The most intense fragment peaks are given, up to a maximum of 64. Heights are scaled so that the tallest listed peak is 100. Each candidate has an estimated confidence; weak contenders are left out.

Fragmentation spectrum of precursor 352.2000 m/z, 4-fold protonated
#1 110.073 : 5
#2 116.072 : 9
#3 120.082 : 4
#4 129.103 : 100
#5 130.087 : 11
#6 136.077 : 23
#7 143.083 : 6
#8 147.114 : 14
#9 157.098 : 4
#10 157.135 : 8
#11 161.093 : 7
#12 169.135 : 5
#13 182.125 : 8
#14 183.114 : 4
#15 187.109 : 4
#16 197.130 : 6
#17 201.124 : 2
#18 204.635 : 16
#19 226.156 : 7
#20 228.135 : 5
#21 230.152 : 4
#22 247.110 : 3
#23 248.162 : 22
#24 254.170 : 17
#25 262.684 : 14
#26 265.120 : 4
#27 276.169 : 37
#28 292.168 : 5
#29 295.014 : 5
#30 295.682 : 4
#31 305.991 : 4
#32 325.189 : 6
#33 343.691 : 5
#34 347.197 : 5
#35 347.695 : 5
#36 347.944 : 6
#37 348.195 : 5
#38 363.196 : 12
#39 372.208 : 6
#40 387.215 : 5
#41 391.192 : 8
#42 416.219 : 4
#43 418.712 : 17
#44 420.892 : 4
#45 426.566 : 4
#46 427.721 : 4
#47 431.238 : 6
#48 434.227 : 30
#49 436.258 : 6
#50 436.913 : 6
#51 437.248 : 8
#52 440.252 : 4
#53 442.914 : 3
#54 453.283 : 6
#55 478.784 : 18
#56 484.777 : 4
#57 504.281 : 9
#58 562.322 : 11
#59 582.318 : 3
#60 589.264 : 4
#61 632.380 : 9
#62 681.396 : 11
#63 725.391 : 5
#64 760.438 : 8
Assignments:
y2-NH3++ 116.072
y1-H2O 129.103
y1-NH3 130.087
Imm-Y 136.077
y1 147.114
b2 226.156
y2-H2O 230.152
y2 248.162
parent-H2O++++ 347.695
parent-NH3++++ 347.944
parent-NH3++++ 13C 348.195
y6++ 363.196
y4-H2O 416.219
y7-H2O++ 418.712
y7++ 427.721
y4 434.227
b4-NH3 436.258
y11+++ 436.913
y11+++ 13C 437.248
b4 453.283
y5 562.322
b6 681.396
y6 725.391
Candidate: PKVQVEYKGETK
Conf.: firm, 99%
Alternatives: nothing close
Modified residues: none | Mass error: +6.8 ppm | Matched intensity: 53% | Backbone bonds with an ion: 9 of 11 | Order taken from the database: V3-Q4, G9-E10

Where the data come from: Derived from Homo sapiens. Enzymatic digestion was performed using trypsin. Fragmentation technique: HCD.